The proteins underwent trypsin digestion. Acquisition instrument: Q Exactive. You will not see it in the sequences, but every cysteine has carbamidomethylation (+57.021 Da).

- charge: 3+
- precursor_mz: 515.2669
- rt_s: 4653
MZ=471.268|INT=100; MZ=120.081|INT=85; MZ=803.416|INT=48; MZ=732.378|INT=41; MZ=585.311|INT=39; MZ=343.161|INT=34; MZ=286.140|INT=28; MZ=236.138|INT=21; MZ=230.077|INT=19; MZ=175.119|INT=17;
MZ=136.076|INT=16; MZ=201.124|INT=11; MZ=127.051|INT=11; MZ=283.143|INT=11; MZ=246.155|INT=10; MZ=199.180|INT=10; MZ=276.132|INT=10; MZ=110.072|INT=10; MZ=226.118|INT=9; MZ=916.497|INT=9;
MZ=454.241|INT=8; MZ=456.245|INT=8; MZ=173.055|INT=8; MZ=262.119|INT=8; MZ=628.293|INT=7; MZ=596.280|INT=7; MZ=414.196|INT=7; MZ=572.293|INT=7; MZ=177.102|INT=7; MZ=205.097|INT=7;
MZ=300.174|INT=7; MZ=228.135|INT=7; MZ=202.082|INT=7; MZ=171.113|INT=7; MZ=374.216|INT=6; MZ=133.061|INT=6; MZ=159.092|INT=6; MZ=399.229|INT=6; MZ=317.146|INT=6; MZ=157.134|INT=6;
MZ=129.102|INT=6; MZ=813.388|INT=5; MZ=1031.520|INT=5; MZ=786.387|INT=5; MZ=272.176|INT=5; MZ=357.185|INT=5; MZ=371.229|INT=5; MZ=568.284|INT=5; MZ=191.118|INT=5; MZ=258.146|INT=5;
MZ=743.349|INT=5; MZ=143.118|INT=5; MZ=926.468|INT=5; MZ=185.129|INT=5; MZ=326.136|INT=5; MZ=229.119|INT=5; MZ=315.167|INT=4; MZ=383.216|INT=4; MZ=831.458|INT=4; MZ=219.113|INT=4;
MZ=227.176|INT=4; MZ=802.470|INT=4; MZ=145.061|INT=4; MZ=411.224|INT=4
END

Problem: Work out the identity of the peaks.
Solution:
mz,ion
175.119,y1 +R
246.155,y2 +A
374.216,y3 +Q
471.268,y4 +P
236.138,y4²⁺
585.311,y5 +N
732.378,y6 +F
803.416,y7 +A
916.497,y8 +L
1031.520,y9 +D
173.055,b2 +GD
286.140,b3 +I
628.293,b6 +IND
357.185,y3-NH3
454.241,y4-NH3
568.284,y5-NH3
786.387,y7-NH3
145.061,a2
258.146,a3
157.134,internal LA-CO
185.129,internal LA
191.118,internal AF-CO
199.180,internal II-CO
201.124,internal DI-CO
202.082,internal ND-CO
219.113,internal AF
226.118,internal PQ
227.176,internal II
228.135,internal IN
229.119,internal DI
230.077,internal ND
262.119,internal FN
343.161,internal IND
414.196,internal NDLA
456.245,internal DIIN
120.081,Imm-F

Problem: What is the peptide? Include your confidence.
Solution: GDIINDLAFNPQAR, 99%

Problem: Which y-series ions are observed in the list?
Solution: y1, y2, y3, y4, y5, y6, y7, y8 and y9.

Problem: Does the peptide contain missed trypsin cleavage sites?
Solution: No missed cleavages.

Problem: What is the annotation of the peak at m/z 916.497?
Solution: What appears at m/z 916.497 is y8, namely the last 8 residues (LAFNPQAR), charge 1+.